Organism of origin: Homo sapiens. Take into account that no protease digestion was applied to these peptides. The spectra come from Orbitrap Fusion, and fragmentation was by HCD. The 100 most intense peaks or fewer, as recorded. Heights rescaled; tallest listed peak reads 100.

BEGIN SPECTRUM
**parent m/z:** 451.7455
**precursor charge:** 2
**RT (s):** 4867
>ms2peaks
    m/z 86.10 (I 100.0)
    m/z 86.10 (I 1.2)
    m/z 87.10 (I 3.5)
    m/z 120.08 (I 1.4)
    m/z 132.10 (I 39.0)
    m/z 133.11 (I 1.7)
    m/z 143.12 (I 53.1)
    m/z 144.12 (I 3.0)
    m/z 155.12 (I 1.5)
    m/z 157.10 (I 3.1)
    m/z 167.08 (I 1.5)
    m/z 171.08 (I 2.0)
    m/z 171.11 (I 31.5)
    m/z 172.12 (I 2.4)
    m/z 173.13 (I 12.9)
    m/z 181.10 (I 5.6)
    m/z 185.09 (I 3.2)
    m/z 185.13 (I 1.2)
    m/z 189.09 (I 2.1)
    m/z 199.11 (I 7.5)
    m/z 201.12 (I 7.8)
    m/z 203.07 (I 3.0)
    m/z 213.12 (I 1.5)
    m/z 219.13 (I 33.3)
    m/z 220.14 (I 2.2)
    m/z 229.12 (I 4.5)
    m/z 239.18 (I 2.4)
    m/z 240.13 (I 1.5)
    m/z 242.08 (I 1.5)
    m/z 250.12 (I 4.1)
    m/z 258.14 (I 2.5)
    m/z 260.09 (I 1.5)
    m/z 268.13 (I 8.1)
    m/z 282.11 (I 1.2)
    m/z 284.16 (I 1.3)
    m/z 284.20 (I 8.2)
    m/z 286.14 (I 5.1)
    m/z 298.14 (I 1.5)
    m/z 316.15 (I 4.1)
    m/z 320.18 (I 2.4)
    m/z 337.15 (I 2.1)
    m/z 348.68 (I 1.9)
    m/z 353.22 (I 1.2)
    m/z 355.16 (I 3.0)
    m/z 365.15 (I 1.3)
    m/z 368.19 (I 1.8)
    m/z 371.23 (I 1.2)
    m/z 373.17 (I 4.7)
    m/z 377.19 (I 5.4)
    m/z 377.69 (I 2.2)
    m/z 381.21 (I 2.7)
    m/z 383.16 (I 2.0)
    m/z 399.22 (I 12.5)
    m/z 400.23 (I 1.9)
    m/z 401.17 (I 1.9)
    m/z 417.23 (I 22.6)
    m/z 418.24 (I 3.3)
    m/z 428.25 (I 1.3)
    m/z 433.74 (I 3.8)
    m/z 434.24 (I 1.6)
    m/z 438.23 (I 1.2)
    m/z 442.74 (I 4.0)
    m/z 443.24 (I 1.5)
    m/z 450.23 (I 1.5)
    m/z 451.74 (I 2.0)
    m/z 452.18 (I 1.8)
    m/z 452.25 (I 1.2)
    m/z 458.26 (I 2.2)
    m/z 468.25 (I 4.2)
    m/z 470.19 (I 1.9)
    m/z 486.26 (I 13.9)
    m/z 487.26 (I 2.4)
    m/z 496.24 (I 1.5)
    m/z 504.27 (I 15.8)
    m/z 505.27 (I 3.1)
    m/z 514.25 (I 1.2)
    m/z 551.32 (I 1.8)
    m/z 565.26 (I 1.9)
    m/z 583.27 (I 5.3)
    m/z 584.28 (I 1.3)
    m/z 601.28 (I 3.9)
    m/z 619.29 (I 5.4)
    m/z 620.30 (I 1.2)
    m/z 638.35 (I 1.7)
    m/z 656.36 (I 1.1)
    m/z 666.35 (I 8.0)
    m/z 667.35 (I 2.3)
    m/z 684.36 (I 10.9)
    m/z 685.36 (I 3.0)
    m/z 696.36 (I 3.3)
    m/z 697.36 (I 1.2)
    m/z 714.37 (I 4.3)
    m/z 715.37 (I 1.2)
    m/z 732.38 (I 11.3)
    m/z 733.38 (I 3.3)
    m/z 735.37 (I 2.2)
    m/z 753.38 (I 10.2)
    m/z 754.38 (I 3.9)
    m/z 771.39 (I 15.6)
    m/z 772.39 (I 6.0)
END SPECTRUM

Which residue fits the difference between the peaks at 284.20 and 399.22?
With a residue mass of 115.03, aspartate (D) matches the gap of 115.02.

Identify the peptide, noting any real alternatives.
GLLDSPTSI (prob. 99%)

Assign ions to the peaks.
86.10: imm L/I
143.12: a2
132.10: y1
219.13: y2
171.11: b2
417.23: y4
504.27: y5
771.39: b8
486.26: b5
399.22: b4
732.38: y7
684.36: b7
753.38: b8-H2O
284.20: b3
268.13: internal SPT-H2O
666.35: b7-H2O
201.12: y2-H2O
199.11: internal PT
772.39: b8 iso1
181.10: internal PT-H2O
619.29: y6
286.14: internal SPT
373.17: internal SPTS
229.12: internal LD
714.37: y7-H2O
468.25: b5-H2O
316.15: internal LDS
442.74: prec-H2O++
754.38: b8-H2O iso1
601.28: y6-H2O
87.10: imm L/I iso1
733.38: y7 iso1
418.24: y4 iso1
185.09: internal SP
157.10: internal SP-CO
505.27: y5 iso1
203.07: internal DS
685.36: b7 iso1
144.12: a2 iso1
381.21: b4-H2O
487.26: b5 iso1
320.18: y3
172.12: b2 iso1
667.35: b7-H2O iso1
458.26: a5
220.14: y2 iso1
189.09: internal TS
171.08: internal TS-H2O
451.74: prec++
400.23: b4 iso1
401.17: internal DSPT
133.11: y1 iso1
443.24: prec-H2O++ iso1
167.08: internal SP-H2O
298.14: internal LDS-H2O
620.30: y6 iso1
715.37: y7-H2O iso1
371.23: a4
452.25: prec++ iso1
656.36: a7

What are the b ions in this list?
b2, b3, b4, b5, b7 and b8.

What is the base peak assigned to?
mz=86.10; ion=imm L/I; description=the immonium ion of leucine or isoleucine

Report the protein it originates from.
mRNA decay activator protein ZFP36L1 (ZFP36L1, Q07352), residues 218 to 226.